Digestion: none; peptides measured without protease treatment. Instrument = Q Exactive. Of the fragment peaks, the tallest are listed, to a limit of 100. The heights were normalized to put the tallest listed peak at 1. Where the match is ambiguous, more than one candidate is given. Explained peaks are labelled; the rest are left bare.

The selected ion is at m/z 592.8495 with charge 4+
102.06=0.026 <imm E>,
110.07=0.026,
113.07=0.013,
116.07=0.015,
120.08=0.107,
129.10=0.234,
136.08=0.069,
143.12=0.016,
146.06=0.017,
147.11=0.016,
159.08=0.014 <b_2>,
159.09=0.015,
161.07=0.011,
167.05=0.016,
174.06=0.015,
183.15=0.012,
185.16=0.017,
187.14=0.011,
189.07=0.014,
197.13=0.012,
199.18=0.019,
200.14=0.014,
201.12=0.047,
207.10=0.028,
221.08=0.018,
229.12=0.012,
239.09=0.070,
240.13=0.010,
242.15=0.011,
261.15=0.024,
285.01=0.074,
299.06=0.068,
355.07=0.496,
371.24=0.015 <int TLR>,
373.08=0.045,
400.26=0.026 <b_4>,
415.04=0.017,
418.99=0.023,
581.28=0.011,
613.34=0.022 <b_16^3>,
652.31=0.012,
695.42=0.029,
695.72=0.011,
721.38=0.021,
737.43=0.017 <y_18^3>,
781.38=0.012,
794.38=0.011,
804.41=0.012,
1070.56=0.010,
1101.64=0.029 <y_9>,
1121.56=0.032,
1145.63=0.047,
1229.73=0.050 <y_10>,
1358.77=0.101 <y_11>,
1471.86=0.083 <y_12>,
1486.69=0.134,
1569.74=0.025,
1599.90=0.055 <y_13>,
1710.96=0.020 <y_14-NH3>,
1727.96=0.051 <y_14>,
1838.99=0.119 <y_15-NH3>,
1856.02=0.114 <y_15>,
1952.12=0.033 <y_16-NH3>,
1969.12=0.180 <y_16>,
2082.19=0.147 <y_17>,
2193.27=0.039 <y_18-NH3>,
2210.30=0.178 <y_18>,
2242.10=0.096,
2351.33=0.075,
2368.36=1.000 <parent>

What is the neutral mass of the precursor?
It is 2367.369 Da, since (m/z − 1.00728) × 4 gives that value.

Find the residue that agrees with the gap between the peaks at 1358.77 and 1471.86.
A difference of 113.09 is observed; it matches leucine or isoleucine (L/I), residue mass 113.08.

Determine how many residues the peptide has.
Residue count: 20.

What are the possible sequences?
SAKLIQQQLEKELNTLRVTR
Confidence: 99%

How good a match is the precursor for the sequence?
Computed m/z 592.8472, giving +3.8 ppm error.

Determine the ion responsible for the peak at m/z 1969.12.
Peak at m/z 1969.12, assigned y_16: the last 16 residues (IQQQLEKELNTLRVTR), charge 1+.

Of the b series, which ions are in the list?
b2, b4 and b16.

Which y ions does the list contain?
y9, y10, y11, y12, y13, y14, y15, y16, y17 and y18.